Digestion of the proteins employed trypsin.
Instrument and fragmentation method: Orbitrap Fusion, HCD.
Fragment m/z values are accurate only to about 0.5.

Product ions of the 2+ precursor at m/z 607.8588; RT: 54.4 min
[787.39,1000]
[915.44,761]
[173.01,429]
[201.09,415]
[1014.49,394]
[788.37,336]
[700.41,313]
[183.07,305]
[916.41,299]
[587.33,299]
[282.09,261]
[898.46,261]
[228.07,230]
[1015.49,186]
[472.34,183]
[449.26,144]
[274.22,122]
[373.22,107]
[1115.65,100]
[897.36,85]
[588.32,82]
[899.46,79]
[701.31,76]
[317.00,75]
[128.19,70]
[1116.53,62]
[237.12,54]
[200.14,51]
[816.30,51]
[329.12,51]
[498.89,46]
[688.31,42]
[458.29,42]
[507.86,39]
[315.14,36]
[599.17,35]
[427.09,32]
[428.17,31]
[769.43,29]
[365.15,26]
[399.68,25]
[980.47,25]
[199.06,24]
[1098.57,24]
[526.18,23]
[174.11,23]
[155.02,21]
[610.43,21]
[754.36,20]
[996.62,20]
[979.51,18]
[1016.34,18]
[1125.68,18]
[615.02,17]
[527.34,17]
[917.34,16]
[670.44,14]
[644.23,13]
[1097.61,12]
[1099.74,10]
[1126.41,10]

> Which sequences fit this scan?
VTVQSLDVVRV 99%

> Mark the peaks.
mz,ion
173.01,a2
183.07,b2-H2O
201.09,b2
274.22,y2
282.09,b3-H2O
373.22,y3
449.26,y8-H2O 2+
458.29,y8 2+
472.34,y4
507.86,y9 2+
587.33,y5
588.32,y5 isotope
610.43,b6-H2O
700.41,y6
701.31,y6 isotope
769.43,y7-H2O
787.39,y7
788.37,y7 isotope
898.46,y8-NH3
899.46,y8-NH3 isotope
915.44,y8
916.41,y8 isotope
1014.49,y9
1015.49,y9 isotope
1098.57,y10-NH3
1099.74,y10-NH3 isotope
1115.65,y10
1116.53,y10 isotope

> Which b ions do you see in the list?
b2.

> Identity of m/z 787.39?
It is y7 at m/z 787.39: the last 7 residues (SLDVVRV), charge 1+.

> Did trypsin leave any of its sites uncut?
1 (after R10).

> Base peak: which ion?
The ion y7 accounts for m/z 787.39: the last 7 residues (SLDVVRV), charge 1+.